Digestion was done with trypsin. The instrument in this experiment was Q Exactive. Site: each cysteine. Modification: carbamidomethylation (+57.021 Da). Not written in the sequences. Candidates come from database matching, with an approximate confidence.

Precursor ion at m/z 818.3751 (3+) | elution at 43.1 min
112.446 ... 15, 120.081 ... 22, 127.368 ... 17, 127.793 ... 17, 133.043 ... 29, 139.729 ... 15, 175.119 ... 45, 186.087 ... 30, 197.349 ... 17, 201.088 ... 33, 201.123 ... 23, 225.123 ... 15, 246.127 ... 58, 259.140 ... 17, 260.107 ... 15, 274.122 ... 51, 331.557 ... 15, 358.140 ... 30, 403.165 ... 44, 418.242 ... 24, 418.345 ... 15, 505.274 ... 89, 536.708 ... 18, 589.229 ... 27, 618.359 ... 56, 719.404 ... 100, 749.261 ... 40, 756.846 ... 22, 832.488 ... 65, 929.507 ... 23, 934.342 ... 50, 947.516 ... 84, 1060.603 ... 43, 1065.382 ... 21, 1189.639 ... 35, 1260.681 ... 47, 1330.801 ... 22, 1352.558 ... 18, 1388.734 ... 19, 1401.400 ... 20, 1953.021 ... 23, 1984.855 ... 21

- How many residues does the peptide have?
  Number of residues: 22.

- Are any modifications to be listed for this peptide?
  No reportable modification.

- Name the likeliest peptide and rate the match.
  CIEADCGQMQAELDLTISAATR
Conf.: very strong, 99%

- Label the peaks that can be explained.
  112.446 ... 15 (?), 120.081 ... 22 (?), 127.368 ... 17 (?), 127.793 ... 17 (?), 133.043 ... 29 (a(1)), 139.729 ... 15 (?), 175.119 ... 45 (y(1)), 186.087 ... 30 (int(GQ)), 197.349 ... 17 (?), 201.088 ... 33 (int(EA)), 201.123 ... 23 (int(IS)), 225.123 ... 15 (?), 246.127 ... 58 (a(2)), 259.140 ... 17 (y(2)-NH3), 260.107 ... 15 (int(QM)), 274.122 ... 51 (b(2)), 331.557 ... 15 (?), 358.140 ... 30 (?), 403.165 ... 44 (b(3)), 418.242 ... 24 (y(4)), 418.345 ... 15 (?), 505.274 ... 89 (y(5)), 536.708 ... 18 (?), 589.229 ... 27 (b(5)), 618.359 ... 56 (y(6)), 719.404 ... 100 (y(7)), 749.261 ... 40 (b(6)), 756.846 ... 22 (?), 832.488 ... 65 (y(8)), 929.507 ... 23 (y(9)-H2O), 934.342 ... 50 (b(8)), 947.516 ... 84 (y(9)), 1060.603 ... 43 (y(10)), 1065.382 ... 21 (b(9)), 1189.639 ... 35 (y(11)), 1260.681 ... 47 (y(12)), 1330.801 ... 22 (?), 1352.558 ... 18 (?), 1388.734 ... 19 (y(13)), 1401.400 ... 20 (?), 1953.021 ... 23 (?), 1984.855 ... 21 (?)